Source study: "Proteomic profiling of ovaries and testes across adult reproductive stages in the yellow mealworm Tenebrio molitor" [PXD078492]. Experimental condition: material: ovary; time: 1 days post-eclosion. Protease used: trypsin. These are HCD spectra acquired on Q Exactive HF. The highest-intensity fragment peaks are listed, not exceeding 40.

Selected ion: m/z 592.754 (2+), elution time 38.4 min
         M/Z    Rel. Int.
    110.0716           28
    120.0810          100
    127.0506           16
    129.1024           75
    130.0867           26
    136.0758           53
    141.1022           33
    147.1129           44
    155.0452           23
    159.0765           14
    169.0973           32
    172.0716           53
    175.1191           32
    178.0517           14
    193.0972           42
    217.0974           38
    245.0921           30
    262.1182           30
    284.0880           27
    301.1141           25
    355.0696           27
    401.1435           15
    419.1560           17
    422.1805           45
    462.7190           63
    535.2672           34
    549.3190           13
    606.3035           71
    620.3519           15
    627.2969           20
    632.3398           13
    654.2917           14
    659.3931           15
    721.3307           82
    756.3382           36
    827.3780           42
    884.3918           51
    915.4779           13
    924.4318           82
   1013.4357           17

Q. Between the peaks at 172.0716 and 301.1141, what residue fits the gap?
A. Taking the difference yields 129.0425, in agreement with glutamate (E), residue mass 129.0426.

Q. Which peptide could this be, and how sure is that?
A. GNEYDALSC[+57.0215]R
Probability correct: 0.99
Alternatives: none found

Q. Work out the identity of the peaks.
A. 175.1191 y1; 422.1805 y3; 535.2672 y4; 606.3035 y5; 721.3307 y6; 884.3918 y7; 1013.4357 y8; 172.0716 b2; 301.1141 b3; 155.0452 b2-NH3; 284.0880 b3-NH3; 136.0758 Imm-Y
Further peaks fit a co-eluting peptide: FNPAESETYK/2 at m/z 593.27, with 147.1129 y1; 262.1182 b2; 627.2969 y5; 756.3382 y6; 827.3780 y7; 924.4318 y8